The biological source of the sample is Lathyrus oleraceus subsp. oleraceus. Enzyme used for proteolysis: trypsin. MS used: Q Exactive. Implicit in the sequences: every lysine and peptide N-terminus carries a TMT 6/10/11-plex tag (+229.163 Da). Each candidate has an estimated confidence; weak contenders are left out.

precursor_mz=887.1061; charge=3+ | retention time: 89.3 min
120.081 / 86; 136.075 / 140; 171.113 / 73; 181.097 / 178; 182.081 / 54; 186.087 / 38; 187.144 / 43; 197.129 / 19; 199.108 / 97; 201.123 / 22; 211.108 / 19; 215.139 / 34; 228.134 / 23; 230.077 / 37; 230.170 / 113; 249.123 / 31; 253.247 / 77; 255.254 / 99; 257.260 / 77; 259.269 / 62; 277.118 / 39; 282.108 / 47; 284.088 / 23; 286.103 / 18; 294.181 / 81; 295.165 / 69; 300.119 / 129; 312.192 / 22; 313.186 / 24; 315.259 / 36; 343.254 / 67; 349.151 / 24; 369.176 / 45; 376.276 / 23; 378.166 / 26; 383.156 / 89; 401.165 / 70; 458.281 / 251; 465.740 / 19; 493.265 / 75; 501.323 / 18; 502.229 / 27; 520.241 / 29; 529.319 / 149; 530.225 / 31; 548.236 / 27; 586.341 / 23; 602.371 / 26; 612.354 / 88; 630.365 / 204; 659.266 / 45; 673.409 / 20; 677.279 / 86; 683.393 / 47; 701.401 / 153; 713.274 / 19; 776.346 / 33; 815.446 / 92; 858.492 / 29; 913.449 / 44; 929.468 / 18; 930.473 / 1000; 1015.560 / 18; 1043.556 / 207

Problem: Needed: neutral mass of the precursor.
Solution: It comes to 2658.296 Da, via (m/z − 1.00728) × 3.

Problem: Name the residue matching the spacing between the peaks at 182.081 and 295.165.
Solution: Peak-to-peak difference 113.084; matches leucine or isoleucine (L/I), residue mass 113.084.

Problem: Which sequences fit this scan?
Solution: LDATANDIPSDTFEVQGYPTLY (almost certain)

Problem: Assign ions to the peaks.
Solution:
120.081,F immonium
136.075,Y immonium
171.113,int(PT-CO)
181.097,int(PT-H2O)
182.081,y1
186.087,int(AN)
187.144,int(TL-CO)
197.129,int(TL-H2O)
199.108,int(PT)
215.139,int(TL)
228.134,int(VQ)
230.077,int(ND)
230.170,whole tag
249.123,int(TF)
277.118,int(FE)
282.108,int(PSD-H2O)
294.181,int(PTL-H2O)
295.165,y2
300.119,int(PSD)
312.192,int(PTL)
315.259,a1
343.254,b1
349.151,int(QGY)
378.166,int(TFE)
401.165,int(PSDT)
458.281,b2
493.265,y4
501.323,a3
529.319,b3
548.236,int(PSDTF)
602.371,a4
612.354,b4-H2O
630.365,b4
673.409,a5
677.279,int(PSDTFE)
683.393,b5-H2O
701.401,b5
815.446,b6
913.449,b7-NH3
930.473,b7
1015.560,a8
1043.556,b8